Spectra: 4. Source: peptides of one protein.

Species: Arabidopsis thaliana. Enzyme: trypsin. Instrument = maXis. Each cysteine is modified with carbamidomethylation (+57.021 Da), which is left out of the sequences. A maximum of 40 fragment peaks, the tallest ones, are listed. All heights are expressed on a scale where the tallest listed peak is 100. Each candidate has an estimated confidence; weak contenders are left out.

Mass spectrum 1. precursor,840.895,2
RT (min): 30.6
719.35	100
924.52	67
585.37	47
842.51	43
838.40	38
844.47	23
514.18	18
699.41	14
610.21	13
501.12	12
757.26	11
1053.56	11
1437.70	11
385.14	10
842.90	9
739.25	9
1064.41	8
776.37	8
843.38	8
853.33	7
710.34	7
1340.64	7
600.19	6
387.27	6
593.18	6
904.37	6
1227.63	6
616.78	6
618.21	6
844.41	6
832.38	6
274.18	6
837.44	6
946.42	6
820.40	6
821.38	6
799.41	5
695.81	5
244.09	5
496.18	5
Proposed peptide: ENPDGDEPQNPTLVR (secure)
Matched peaks: 244.09 -> b2, 274.18 -> y2, 385.14 -> internal-PDGD, 387.27 -> y3, 496.18 -> b5-NH3, 514.18 -> internal-PDGDE, 585.37 -> y5, 610.21 -> b6-H2O, 699.41 -> y6, 710.34 -> y13-H2O(2+), 719.35 -> y13(2+), 739.25 -> b7-H2O, 757.26 -> b7, 776.37 -> y14(2+), 832.38 -> p-NH3(2+), 924.52 -> y8, 1053.56 -> y9, 1340.64 -> y12, 1437.70 -> y13

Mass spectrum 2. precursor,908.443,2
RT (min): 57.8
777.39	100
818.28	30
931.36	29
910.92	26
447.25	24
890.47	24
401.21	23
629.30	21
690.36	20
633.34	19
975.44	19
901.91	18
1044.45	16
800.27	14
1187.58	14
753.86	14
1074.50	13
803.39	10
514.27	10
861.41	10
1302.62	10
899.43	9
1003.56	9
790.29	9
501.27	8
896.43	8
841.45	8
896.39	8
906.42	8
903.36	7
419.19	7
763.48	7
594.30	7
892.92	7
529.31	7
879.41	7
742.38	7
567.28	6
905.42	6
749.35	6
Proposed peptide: (pyro)-QVVGFDLVDDESKPER (secure)
Matched peaks: 401.21 -> y3, 419.19 -> internal-VGFD, 514.27 -> b5, 529.31 -> y4, 594.30 -> y10(2+), 629.30 -> b6, 742.38 -> b7, 753.86 -> y13(2+), 803.39 -> y14(2+), 841.45 -> b8, 899.43 -> p-H2O(2+), 975.44 -> y8, 1074.50 -> y9, 1187.58 -> y10, 1302.62 -> y11

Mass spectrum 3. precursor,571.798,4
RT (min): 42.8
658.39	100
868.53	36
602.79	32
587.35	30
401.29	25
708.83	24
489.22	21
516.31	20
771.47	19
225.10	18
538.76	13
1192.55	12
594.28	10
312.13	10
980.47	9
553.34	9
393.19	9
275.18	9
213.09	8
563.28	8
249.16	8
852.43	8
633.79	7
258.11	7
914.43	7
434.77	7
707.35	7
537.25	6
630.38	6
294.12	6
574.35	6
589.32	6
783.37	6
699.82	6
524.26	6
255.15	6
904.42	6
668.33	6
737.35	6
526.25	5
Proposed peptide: SHSVSGDLHGVQPDPIAADILR (secure)
Matched peaks: 213.09 -> internal-PD, 225.10 -> b2, 258.11 -> internal-AAD, 294.12 -> b3-H2O, 312.13 -> b3, 393.19 -> b4-H2O, 401.29 -> y3, 434.77 -> y8(2+), 489.22 -> b10(2+), 516.31 -> y4, 538.76 -> b11(2+), 587.35 -> y5, 594.28 -> b12-NH3(2+), 602.79 -> b12(2+), 658.39 -> y6, 699.82 -> b14-H2O(2+), 708.83 -> b14(2+), 771.47 -> y7, 783.37 -> b8, 868.53 -> y8

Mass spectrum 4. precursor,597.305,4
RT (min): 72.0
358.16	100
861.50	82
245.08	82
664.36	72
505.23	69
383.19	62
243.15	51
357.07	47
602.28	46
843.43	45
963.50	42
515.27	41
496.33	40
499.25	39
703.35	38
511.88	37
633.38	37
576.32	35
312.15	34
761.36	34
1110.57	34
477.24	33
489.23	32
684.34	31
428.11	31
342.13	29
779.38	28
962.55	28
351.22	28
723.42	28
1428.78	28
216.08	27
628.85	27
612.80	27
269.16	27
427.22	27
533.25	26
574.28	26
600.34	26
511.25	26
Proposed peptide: EDLFPVADATAFFTDLHHVLK (secure)
Matched peaks: 245.08 -> b2, 358.16 -> b3, 477.24 -> a4, 496.33 -> y4, 505.23 -> b4, 602.28 -> b5, 628.85 -> y10(2+), 633.38 -> y5, 664.36 -> y11(2+), 843.43 -> y15(2+), 861.50 -> y7, 962.55 -> y8, 1428.78 -> y12

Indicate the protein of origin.
AMP deaminase (AMPD, O80452).

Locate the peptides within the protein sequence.
ENPDGDEPQNPTLVR (43-57), SHSVSGDLHGVQPDPIAADILR (201-222), EDLFPVADATAFFTDLHHVLK (317-337), QVVGFDLVDDESKPER (593-608).

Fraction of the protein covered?
covered=74; length=839 residues; coverage=9%